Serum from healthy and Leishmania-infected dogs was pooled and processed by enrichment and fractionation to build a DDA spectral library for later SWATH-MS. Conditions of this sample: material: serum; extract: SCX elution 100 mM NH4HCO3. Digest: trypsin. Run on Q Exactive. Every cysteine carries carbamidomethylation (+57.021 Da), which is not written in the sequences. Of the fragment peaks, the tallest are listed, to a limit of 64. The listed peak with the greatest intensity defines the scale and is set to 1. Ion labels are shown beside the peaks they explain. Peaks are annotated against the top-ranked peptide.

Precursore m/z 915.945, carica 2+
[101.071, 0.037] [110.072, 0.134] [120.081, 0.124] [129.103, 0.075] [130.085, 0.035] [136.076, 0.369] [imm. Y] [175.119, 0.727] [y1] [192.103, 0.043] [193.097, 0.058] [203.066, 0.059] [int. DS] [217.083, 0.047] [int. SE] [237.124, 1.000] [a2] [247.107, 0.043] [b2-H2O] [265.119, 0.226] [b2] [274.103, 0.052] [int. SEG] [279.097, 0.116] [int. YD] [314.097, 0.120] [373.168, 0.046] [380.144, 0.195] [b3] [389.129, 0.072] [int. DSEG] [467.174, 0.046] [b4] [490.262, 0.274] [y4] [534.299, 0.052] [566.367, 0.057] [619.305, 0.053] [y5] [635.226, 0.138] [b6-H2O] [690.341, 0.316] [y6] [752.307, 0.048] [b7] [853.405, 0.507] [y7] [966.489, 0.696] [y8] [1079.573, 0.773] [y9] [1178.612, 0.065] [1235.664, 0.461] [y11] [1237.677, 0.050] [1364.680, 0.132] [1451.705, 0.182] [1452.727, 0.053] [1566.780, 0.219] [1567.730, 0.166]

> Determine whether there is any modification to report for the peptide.
None.

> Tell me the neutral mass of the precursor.
M = (m/z − 1.00728) × 2 = 1829.875 Da.

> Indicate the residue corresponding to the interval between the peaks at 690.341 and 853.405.
The spacing of 163.064 matches tyrosine (Y), whose residue mass is 163.063.

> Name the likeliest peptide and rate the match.
TYDSEGVILYAESLDR, high

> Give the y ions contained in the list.
y1, y4, y5, y6, y7, y8, y9 and y11.